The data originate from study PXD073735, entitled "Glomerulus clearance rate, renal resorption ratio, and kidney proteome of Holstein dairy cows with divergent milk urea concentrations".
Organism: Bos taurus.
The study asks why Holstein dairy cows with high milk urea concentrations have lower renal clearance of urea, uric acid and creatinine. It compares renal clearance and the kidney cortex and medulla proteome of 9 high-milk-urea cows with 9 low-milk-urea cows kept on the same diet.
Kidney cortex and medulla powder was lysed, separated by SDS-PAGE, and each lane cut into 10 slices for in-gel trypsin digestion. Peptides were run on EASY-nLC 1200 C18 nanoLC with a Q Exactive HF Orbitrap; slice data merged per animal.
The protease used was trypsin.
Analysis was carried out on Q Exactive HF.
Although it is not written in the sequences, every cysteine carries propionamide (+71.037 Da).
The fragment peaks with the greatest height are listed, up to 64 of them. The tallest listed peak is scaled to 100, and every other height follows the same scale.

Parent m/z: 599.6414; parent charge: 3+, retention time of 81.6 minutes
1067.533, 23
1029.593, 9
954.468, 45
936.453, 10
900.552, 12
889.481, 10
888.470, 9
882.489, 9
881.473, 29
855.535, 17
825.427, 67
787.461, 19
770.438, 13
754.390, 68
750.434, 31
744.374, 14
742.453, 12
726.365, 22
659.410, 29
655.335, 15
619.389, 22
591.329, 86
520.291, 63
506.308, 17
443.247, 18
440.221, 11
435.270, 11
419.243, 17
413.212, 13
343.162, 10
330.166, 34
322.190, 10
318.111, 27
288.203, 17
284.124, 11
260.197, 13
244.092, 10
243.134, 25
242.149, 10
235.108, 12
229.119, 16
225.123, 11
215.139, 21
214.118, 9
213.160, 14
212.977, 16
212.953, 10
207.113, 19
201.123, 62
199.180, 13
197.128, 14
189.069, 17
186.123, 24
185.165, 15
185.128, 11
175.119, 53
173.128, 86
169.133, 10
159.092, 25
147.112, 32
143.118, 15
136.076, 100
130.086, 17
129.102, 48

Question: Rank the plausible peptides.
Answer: {"TVEIVDSVEAYATMLR": "99%"}

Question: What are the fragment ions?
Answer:
  175.119 y1
  288.203 y2
  419.243 y3
  520.291 y4
  591.329 y5
  754.390 y6
  825.427 y7
  413.212 y7 2+
  954.468 y8
  201.123 b2
  330.166 b3
  443.247 b4
  744.374 b7
  936.453 y8-H2O
  726.365 b7-H2O
  173.128 a2
  185.165 internal IV-CO
  207.113 internal AY-CO
  213.160 internal IV
  215.139 internal EI-CO
  225.123 internal EI-H2O
  229.119 internal VE
  235.108 internal AY
  243.134 internal EI
  136.076 Imm-Y

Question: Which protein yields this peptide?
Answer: Phosphoglucomutase-1 (PGM1, Q08DP0), residues 185 to 200.

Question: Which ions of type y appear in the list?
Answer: y1, y2, y3, y4, y5, y6, y7 and y8.

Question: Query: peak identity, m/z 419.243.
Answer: That's y3 at m/z 419.243, in other words the last 3 residues (MLR), charge 1+.

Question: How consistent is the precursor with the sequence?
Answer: The m/z calculates to 599.6415, so the error is -0.1 ppm.